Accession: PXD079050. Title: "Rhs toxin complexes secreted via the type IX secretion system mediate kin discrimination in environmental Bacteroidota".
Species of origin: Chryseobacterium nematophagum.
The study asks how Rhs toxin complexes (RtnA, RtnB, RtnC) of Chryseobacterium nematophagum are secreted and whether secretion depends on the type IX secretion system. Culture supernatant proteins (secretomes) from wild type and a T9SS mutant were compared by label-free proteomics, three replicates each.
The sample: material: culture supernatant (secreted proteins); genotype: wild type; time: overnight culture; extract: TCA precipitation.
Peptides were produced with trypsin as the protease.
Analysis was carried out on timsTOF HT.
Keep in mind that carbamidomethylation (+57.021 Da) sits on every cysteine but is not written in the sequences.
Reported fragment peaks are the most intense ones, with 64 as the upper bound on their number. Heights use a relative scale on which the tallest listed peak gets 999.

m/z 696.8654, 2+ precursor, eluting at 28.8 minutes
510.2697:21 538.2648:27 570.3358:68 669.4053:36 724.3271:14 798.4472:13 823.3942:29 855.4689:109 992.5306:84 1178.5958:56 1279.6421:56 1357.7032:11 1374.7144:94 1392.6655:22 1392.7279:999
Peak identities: 570.34 is y5, 669.41 is y6 +V, 798.45 is y7 +E, 855.47 is y8 +G, 992.53 is y9 +H, 1178.60 is y11 +GE, 1279.64 is y12 +T, 538.26 is b5, 724.33 is b7 +GE, 823.39 is b8 +V, 510.27 is a5, 1392.73 is precursor
Putative peptide: LTGEHGEVPAVQR
P(correct): 0.99
Mods: none
Formula: C59H97N19O20
Precursor mass error: +0.4 ppm
Matched intensity: 92%
Bonds covered: 7 of 12
Order taken from the database: G3-E4, P9-R13